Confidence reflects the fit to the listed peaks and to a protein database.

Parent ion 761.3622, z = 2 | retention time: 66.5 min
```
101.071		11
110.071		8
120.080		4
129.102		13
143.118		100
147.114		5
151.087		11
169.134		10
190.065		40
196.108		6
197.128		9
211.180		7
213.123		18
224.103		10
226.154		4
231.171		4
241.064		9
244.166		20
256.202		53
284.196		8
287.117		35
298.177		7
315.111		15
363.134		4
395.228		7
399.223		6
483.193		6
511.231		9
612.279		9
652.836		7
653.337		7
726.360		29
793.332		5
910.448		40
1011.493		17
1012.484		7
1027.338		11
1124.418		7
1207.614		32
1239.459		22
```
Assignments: 147.114 = y1 | 244.166 = y2 | 726.360 = y6 | 910.448 = y8 | 1011.493 = y9 | 1207.614 = y11 | 652.836 = y12^2 | 315.111 = b2 | 511.231 = b4 | 612.279 = b5 | 129.102 = y1-H2O | 226.154 = y2-H2O | 190.065 = a1 | 287.117 = a2 | 169.134 = internal PV-CO | 197.128 = internal PV | 298.177 = internal PVT | 395.228 = internal PPVT | 101.071 = imm(Q) | 653.337 = y12^2 M+1
Candidate peptides:
* [+57.0215]-C[+57.0215]PPVTPSPPC[+57.0215]QPK (fairly high)
Chemical formula: C65H104N18O20S2
Monoisotopic mass: 1520.7116 Da
Error: -1.1 ppm
Explained intensity: 52%
Bond coverage: 7 of 12
Observed mass: 1520.710 Da
Stretches of unproven order: P3-V4, P6-S7, P8-Q11

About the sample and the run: Organism: Homo sapiens. The sample: material: skin stratum corneum (tape strip); clinical group: normal skin. Digestion enzyme: trypsin. Which instrument and fragmentation? Q Exactive and HCD.